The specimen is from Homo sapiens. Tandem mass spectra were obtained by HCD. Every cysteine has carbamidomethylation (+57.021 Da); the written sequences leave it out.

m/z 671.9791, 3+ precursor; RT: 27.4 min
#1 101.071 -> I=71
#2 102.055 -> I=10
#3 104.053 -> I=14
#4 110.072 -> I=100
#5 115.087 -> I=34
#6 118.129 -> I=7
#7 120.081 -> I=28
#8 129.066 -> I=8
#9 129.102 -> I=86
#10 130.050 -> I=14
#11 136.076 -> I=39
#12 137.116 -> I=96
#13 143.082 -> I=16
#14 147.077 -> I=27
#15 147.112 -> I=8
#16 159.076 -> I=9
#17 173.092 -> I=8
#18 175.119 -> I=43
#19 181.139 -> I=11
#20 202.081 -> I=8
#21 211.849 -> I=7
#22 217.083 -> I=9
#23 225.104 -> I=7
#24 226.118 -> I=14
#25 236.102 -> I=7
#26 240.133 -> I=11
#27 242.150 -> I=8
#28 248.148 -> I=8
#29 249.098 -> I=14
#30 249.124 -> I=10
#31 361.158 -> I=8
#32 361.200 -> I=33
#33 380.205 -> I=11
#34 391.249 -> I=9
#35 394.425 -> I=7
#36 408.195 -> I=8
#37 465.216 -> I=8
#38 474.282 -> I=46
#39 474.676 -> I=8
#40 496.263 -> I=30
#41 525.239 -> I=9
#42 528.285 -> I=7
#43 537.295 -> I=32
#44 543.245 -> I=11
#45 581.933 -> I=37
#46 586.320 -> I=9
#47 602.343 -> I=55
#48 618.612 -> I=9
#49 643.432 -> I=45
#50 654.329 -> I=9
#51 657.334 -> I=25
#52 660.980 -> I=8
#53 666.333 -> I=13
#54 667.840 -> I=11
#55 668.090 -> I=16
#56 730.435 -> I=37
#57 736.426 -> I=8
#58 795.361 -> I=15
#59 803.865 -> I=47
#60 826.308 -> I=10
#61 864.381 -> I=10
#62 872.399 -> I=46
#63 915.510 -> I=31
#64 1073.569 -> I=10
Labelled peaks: y1 +R at 175.12; y2 +W at 361.20; y3 +I at 474.28; y4 +Q at 602.34; y5 +K at 730.44; y7 +GQ at 915.51; y9 +GT at 1073.57; y9^2 at 537.30; y14^2 at 803.87; y15^2 +H at 872.40; y15^3 at 581.93; b2 +AA at 143.08; b4 +QH at 408.20; b5 +G at 465.22; b8 +MDD at 826.31; y9-H2O^2 at 528.29; y14-NH3^2 at 795.36; a2 at 115.09; a4 at 380.21; internal GT at 159.08; internal QI at 242.15; Imm-Q at 101.07; Imm-M at 104.05; Imm-H at 110.07
Call: AAQHGMDDDGTGQKQIWR
Assignment confidence: 0.99
Competing matches: none
Modified residues: none
Elemental formula: C83H128N28O29S
Calculated mass: 2012.9123 Da
Precursor mass error: +1.6 ppm
Bond coverage: 12 of 17
Source protein: Gelsolin (GSN, P06396)
Protein positions: 434-451
Measured neutral mass: 2012.915 Da
Stretches of unproven order: M6-D8, G10-T11, G12-Q13